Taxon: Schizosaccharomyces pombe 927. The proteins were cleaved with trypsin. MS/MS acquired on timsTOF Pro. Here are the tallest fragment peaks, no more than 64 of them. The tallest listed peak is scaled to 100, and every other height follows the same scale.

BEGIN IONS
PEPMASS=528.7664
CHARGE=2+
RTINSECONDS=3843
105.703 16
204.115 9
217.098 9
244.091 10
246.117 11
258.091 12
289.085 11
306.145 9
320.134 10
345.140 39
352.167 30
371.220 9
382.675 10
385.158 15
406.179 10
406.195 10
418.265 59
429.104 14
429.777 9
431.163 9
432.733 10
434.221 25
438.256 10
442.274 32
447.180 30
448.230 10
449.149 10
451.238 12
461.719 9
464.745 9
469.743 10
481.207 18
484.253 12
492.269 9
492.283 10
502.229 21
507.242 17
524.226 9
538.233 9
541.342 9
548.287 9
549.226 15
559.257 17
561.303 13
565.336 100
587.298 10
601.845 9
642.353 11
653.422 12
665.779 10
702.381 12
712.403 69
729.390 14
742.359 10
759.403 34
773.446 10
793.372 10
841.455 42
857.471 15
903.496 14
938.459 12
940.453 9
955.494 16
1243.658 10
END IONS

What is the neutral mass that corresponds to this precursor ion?
Take the m/z, subtract 1.00728, multiply what remains by 2, and you get 1055.518 Da.

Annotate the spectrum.
| m/z | ion |
|---|---|
| 345.140 | b3 |
| 352.167 | internal FFG |
| 418.265 | y4 |
| 481.207 | internal EFFG |
| 538.233 | internal NEFF |
| 565.336 | y5 |
| 712.403 | y6 |
| 841.455 | y7 |
| 938.459 | y8-NH3 |
| 955.494 | y8 |

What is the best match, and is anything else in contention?
TNEFFGLTK
Confidence in the match: good, 90%

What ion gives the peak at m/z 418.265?
The signal at m/z 418.265 is annotated y4: the last 4 residues (GLTK), charge 1+.

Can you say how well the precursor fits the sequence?
The error is -9.9 ppm, given a calculated m/z of 528.7717.